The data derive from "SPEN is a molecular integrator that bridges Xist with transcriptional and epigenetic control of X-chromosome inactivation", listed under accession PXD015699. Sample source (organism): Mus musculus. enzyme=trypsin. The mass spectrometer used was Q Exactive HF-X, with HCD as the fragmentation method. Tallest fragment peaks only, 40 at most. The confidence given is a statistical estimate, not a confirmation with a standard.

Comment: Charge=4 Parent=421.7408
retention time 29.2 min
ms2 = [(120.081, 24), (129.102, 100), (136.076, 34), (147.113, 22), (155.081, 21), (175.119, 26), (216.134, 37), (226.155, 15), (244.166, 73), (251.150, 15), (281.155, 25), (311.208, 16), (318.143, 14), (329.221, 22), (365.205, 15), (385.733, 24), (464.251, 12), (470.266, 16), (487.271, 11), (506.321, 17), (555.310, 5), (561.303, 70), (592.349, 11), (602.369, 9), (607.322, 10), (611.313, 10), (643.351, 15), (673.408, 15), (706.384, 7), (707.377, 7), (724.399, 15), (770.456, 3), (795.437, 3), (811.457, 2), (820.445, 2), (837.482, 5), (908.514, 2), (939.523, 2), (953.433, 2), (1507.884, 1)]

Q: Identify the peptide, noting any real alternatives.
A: {"SKLPEKQQLAPGYPK": "secure, 99%"}

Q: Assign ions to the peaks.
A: 129.102 [y1-H2O]; 136.076 [Imm-Y]; 147.113 [y1]; 155.081 [internal PG]; 216.134 [b2]; 226.155 [y2-H2O]; 244.166 [y2]; 281.155 [y5++]; 311.208 [b3-H2O]; 318.143 [internal PGY]; 329.221 [b3]; 464.251 [y4]; 470.266 [b8++]; 555.310 [b5]; 561.303 [y5]; 611.313 [internal PEKQQ]; 724.399 [internal PEKQQL]; 939.523 [b8]

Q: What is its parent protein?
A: Treacle protein (Tcof1, O08784), residues 971 to 985.

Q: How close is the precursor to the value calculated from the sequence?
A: The mass error is -0.9 ppm, as the calculated m/z is 421.7412.